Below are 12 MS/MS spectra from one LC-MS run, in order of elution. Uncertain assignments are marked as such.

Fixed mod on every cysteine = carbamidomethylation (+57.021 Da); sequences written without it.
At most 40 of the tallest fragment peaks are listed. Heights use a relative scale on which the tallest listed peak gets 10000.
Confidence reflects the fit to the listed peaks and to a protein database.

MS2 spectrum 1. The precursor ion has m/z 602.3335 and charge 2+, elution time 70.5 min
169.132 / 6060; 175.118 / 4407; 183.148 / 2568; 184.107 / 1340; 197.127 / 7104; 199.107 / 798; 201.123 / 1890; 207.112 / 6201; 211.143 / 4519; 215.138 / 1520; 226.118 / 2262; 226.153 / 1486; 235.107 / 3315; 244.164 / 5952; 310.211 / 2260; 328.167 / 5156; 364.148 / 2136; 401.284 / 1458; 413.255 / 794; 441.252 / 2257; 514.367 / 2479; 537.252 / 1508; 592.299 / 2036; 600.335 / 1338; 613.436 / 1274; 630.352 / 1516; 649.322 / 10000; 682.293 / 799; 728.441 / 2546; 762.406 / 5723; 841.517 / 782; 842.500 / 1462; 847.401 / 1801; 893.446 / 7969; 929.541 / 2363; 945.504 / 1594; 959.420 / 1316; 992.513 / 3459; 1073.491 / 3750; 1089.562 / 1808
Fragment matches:
  175.118 y1 +R
  592.299 y6
  649.322 y7 +G
  762.406 y8 +I
  893.446 y9 +M
  197.127 b2 +VP
  310.211 b3 +L
  441.252 b4 +M
  169.132 a2
  413.255 a4
  183.148 internal PL-CO
  211.143 internal PL
Matches:
- VPLMIGGATTSR with an M+1 precursor (0.99)

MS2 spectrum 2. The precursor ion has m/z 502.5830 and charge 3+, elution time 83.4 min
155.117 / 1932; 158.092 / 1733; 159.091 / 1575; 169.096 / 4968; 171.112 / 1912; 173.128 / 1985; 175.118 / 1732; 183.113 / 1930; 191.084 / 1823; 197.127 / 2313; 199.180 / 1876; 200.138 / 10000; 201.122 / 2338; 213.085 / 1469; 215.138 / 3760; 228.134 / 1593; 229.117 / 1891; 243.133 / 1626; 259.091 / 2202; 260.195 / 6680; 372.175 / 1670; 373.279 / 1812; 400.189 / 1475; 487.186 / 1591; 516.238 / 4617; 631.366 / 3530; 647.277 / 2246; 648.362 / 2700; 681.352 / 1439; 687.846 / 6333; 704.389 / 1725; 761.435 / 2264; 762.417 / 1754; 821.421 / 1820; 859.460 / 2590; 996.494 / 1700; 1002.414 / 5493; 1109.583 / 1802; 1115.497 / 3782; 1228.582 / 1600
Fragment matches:
  260.195 y2 +IK
  373.279 y3 +I
  631.366 y5 +EE
  762.417 y6 +M
  859.460 y7 +P
  687.846 y11^2
  647.277 b5
  191.084 a2
  372.175 internal EEI
  487.186 internal D(me)PME
  516.238 internal SE(me)RD(me)
Matches:
- MSE(me)RD(me)PMEEIIK (0.35)
- MSER(me)D(me)PMEEIIK (0.30)
- MSE(me)R(me)DPMEEIIK (0.25)
The doubt is over which residue is modified.

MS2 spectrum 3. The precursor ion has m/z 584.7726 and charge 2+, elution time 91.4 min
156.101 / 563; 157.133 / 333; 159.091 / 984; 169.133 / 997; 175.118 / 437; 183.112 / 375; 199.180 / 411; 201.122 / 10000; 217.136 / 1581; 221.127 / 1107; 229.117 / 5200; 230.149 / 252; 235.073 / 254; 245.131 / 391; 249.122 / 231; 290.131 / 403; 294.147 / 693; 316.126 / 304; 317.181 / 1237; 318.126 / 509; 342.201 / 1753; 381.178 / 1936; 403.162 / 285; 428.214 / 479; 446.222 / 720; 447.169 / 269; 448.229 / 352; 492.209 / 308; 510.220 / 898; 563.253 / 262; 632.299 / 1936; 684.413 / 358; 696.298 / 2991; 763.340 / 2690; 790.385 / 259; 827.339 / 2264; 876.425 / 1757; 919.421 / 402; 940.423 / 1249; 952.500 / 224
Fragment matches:
  175.118 y1 +R
  448.229 y3 +SW
  563.253 y4 +D
  790.385 y6 +NL
  919.421 y7 +E
  249.122 b2 +TF
  492.209 b4 +EN
  221.127 a2
  159.091 Imm-W
Matches:
- TFENLDSWR with an M+1 precursor (0.85)

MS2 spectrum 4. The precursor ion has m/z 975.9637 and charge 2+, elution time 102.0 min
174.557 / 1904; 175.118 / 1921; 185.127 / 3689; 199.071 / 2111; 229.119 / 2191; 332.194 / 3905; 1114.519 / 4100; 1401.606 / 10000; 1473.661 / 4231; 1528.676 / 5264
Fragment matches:
  1114.519 y11
  1401.606 y14 +SEA
  185.127 b2 +AI
  332.194 b3 +F
  1528.676 b16
Matches:
- AIFFASEAPGGQGGTDIYK with a sodium ion in place of a proton (+21.982 Da); the site is not settled (0.40)

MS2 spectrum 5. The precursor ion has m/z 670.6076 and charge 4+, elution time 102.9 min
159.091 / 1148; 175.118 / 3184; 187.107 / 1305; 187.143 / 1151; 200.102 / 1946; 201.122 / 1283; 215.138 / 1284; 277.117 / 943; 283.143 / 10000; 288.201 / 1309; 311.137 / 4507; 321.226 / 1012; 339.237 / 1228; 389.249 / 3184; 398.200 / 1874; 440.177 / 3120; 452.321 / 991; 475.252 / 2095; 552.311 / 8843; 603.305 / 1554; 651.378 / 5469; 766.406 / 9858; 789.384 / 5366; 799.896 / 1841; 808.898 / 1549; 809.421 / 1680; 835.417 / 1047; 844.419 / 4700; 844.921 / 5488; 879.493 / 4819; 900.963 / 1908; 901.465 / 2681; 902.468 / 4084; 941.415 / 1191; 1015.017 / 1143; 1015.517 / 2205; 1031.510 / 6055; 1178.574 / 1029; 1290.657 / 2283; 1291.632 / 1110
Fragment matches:
  175.118 y1 +R
  288.201 y2 +I
  389.249 y3 +T
  339.237 b3 +KPI
  452.321 b4 +I
  808.898 b16^2
  844.419 b17^2 +A
  900.963 b18^2 +L
  1015.017 b20^2 +LD
  321.226 b3-H2O
  475.252 b10-H2O^2
  799.896 b16-H2O^2
  835.417 b17-H2O^2
  398.200 internal PTQA
  844.921 b17^2+i
  901.465 b18^2+i
  1015.517 b20^2+i
Matches:
- KPIINAGDGTGEHPTQALLDIFTIR with an M+2 precursor (0.80)
- KPIIN(deam)AGDGTGEHPTQALLDIFTIR with an M+1 precursor (0.10)
The 1 Da shift has two readings: isotope or deamidation.

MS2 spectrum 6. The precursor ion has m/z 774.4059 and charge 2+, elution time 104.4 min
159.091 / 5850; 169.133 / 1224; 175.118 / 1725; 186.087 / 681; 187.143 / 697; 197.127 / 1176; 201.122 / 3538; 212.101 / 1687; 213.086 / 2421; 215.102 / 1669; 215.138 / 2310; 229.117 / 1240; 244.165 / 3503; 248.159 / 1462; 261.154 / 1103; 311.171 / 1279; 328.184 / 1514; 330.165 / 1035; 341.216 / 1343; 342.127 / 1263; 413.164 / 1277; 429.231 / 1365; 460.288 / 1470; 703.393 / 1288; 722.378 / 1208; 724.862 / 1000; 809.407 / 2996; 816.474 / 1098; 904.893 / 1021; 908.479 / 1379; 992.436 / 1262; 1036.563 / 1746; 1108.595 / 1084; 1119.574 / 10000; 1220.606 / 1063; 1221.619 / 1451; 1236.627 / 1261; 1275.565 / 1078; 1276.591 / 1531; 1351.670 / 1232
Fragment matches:
  248.159 y2 +TK
  703.393 y6
  816.474 y7 +I
  1036.563 y9 +GY
  1236.627 y11 +EA
  1351.670 y12 +D
  724.862 y13^2 +P
  197.127 b2 +VP
  169.133 a2
Matches:
- VPDEAGYINEVLTK (0.90)

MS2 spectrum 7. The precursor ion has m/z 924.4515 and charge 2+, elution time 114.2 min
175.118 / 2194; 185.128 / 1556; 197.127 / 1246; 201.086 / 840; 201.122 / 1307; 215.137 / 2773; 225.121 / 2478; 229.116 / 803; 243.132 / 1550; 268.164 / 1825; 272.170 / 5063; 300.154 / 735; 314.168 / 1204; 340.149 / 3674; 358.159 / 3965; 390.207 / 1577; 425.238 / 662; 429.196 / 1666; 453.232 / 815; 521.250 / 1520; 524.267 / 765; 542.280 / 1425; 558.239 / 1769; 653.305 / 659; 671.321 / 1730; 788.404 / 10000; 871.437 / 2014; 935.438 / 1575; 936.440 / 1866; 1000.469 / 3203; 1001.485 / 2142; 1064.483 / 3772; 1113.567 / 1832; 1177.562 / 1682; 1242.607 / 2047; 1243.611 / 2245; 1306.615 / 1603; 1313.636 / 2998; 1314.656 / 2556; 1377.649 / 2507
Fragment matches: none
Matches: no peptide assigned

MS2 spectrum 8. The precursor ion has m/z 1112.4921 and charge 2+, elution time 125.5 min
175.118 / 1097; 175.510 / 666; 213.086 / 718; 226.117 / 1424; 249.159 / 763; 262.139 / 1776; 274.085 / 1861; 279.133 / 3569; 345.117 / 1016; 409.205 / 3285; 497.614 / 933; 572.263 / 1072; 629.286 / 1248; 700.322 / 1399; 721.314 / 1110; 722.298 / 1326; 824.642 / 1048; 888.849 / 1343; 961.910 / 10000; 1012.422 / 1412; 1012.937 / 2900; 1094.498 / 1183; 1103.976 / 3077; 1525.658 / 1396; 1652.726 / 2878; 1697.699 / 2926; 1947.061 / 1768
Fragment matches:
  262.139 y2 +DK
  409.205 y3 +F
  572.263 y4 +Y
  629.286 y5 +G
  700.322 y6 +A
  1525.658 y14
  1697.699 y16 +GD
  961.910 y18^2 +PQ
  1012.422 y19^2 +T
  1652.726 b17
  1103.976 prec-NH3^2
  226.117 internal PQ
Matches:
- LSTPQGDCSGLASEVAGYFDK + a sodium ion in place of a proton (+21.982 Da) (site open) (0.40)

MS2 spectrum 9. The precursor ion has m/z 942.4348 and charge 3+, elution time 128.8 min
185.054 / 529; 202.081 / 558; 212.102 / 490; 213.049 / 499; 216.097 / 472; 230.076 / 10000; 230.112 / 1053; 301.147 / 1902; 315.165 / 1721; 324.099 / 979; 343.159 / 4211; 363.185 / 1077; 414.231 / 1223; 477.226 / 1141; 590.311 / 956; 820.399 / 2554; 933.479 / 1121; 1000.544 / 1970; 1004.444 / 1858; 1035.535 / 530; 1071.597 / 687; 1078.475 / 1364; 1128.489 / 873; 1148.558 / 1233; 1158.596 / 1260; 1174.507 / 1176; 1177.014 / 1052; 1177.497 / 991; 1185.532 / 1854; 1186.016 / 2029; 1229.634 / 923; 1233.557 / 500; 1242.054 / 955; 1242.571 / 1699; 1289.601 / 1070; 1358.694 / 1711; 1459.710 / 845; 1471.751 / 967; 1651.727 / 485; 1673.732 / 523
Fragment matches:
  363.185 y3 +SEK
  477.226 y4 +N
  590.311 y5 +L
  820.399 y7 +TE
  933.479 y8 +I
  1148.558 y10 +NT
  1673.732 y15
  1004.444 y18^2 +GYN
  1185.532 y21^2 +SQF
  1242.054 y22^2 +I
  230.076 b2 +DN
  343.159 b3 +L
  230.112 y4-H2O^2
  1177.014 y21-NH3^2
  1233.557 y22-NH3^2
  1289.601 y23-H2O^2
  213.049 b2-NH3
  202.081 a2
  315.165 a3
  212.102 internal NP
  216.097 internal SQ
Matches:
- DNLISQFGYNPGGYENTITELNSEK, carrying a sodium ion in place of a proton (+21.982 Da) at an undetermined site (0.40)

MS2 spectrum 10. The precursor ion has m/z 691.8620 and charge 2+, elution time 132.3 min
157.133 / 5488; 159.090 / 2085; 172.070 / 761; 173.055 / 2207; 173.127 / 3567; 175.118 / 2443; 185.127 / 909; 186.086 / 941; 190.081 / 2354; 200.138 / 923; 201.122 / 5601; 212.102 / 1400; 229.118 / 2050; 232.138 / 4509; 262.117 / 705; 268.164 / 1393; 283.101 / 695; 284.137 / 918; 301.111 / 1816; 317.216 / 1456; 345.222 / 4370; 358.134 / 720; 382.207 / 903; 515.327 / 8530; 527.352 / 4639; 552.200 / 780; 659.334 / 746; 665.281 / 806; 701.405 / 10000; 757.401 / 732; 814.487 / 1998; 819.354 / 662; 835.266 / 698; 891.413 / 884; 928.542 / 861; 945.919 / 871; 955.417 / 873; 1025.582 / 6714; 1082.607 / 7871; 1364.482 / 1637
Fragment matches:
  175.118 y1 +R
  232.138 y2 +G
  345.222 y3 +I
  515.327 y5 +GI
  701.405 y6 +W
  814.487 y7 +L
  1025.582 y9 +PN
  1082.607 y10 +G
  173.055 b2 +N(deam)G
  301.111 b3 +Q
  358.134 b4 +G
  283.101 b3-H2O
  552.200 b6-NH3
  665.281 b7-NH3
  186.086 internal GQ
  212.102 internal PN
  382.207 internal GPNL
  159.090 Imm-W
Matches:
- N(deam)GQGPNLWGIIGR (0.95)

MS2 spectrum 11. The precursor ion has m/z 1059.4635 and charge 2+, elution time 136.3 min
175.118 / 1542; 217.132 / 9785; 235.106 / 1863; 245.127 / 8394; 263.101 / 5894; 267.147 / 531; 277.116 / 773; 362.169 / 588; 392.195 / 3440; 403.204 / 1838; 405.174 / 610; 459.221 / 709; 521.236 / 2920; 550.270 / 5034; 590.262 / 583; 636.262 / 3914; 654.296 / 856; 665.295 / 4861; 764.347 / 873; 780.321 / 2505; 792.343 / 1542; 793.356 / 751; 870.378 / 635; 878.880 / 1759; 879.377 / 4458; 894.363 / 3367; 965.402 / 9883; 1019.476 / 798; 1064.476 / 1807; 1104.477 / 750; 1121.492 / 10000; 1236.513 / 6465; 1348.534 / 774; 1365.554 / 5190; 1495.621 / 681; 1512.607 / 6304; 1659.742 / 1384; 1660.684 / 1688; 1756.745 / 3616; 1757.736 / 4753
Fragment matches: none
Matches: none found

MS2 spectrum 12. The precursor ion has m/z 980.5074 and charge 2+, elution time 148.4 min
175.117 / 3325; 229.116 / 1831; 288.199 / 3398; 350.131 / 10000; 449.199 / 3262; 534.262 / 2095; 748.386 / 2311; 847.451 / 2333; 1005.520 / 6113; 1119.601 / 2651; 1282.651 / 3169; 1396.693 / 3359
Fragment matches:
  175.117 y1 +R
  534.262 y6
  748.386 y8 +LT
  847.451 y9 +V
  1005.520 y11 +SA
  1396.693 y14 +DYI
  350.131 b3 +DAY
  449.199 b4 +V
  229.116 internal ID
Matches:
- DAYVIDYISAVLTGGASSR with an M+2 precursor (0.90)

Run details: Digested with trypsin. The mass spectrometer used for acquisition was Q Exactive.